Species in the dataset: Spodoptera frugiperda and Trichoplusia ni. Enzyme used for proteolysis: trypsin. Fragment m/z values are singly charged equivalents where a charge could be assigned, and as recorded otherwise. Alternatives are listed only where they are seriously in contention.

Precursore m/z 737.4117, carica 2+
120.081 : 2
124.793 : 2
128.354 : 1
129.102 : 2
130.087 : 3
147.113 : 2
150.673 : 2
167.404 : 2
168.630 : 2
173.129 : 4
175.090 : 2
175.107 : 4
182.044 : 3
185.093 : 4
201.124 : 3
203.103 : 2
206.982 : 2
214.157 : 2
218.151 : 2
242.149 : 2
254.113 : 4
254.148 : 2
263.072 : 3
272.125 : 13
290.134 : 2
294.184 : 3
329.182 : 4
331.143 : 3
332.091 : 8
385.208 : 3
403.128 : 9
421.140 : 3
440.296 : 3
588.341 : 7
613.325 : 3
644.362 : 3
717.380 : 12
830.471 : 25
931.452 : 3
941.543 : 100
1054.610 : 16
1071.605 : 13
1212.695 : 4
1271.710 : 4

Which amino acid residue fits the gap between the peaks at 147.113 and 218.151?
Here the gap is 71.038, a match for alanine (A) with its residue mass of 71.037.

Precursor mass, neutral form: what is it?
Result 1472.809 Da; calc: (m/z − 1.00728) × 2.

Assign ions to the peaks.
- y1, 147.113
- y2, 218.151
- y5, 588.341
- y6, 717.380
- y7, 830.471
- y9, 1071.605
- y11, 1271.710
- b2, 203.103
- b3, 290.134
- b6, 644.362
- y1-H2O, 129.102
- y1-NH3, 130.087
- y2-NH3, 201.124
- b2-H2O, 185.093
- b3-H2O, 272.125
- b4-H2O, 385.208
- a2, 175.107
- int SLQ, 329.182

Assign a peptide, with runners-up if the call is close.
TTSLQLLEEQLAK (prob. 99%)